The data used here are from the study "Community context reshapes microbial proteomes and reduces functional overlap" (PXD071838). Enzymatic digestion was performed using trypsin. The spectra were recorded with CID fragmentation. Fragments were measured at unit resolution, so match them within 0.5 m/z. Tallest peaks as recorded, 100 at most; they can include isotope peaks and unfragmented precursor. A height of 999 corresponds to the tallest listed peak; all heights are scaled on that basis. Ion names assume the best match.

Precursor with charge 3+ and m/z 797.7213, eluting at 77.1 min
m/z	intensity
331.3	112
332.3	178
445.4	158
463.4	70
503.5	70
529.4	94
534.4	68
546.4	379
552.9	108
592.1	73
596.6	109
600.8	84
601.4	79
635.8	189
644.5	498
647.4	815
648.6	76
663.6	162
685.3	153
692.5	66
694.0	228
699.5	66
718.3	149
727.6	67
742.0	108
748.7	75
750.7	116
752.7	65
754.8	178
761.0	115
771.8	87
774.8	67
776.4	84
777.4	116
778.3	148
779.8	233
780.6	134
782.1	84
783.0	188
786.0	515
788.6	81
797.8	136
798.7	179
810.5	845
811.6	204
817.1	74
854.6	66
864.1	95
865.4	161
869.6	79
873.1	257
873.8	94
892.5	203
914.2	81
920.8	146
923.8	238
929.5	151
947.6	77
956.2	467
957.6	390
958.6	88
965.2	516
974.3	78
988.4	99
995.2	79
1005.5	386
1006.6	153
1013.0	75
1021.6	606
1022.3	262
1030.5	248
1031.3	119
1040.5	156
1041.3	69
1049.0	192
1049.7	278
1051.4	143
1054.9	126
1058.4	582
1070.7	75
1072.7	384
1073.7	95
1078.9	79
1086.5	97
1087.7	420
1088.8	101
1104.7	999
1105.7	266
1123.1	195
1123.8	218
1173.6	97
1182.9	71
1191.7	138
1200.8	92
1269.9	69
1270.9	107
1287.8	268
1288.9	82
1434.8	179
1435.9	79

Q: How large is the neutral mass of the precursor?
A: Multiplying (m/z − 1.00728) by 3 gives a neutral mass of 2390.142 Da.

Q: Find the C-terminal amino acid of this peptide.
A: Lysine, symbol K.

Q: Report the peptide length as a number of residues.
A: Peptide length = 20 residues.

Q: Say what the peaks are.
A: 332.3 [y3+], 445.4 [y4+], 546.4 [y5+], 647.4 [y6+], 810.5 [y7+], 957.6 [y8+], 1072.7 [y9+], 600.8 [y10++], 1287.8 [y11+], 644.5 [y11++], 694.0 [y12++], 750.7 [y13++], 929.5 [y16++], 965.2 [y17++], 1058.4 [y18++], 463.4 [b3+], 534.4 [b4+], 892.5 [b7+], 1005.5 [b8+], 1104.7 [b9+], 1191.7 [b10+], 596.6 [b10++], 1434.8 [b12+], 873.1 [b14++], 923.8 [b15++], 974.3 [b16++], 1030.5 [b17++], 1087.7 [b18++], 1123.1 [b19++], 529.4 [y5-NH3+], 956.2 [y17-H2O++], 1173.6 [b10-H2O+], 864.1 [b14-H2O++], 1021.6 [b17-H2O++], 648.6 [y6+ M+1], 811.6 [y7+ M+1], 958.6 [y8+ M+1], 1006.6 [b8+ M+1], 1073.7 [y9+ M+1], 1105.7 [b9+ M+1], 1288.9 [y11+ M+1], 1435.9 [b12+ M+1]

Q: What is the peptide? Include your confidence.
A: IYWAEDNLVSQDFYTTLNAK (confidence 99%)

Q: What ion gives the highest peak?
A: m/z 1104.7 is assigned as b9+, that is, the first 9 residues (IYWAEDNLV), charge 1+.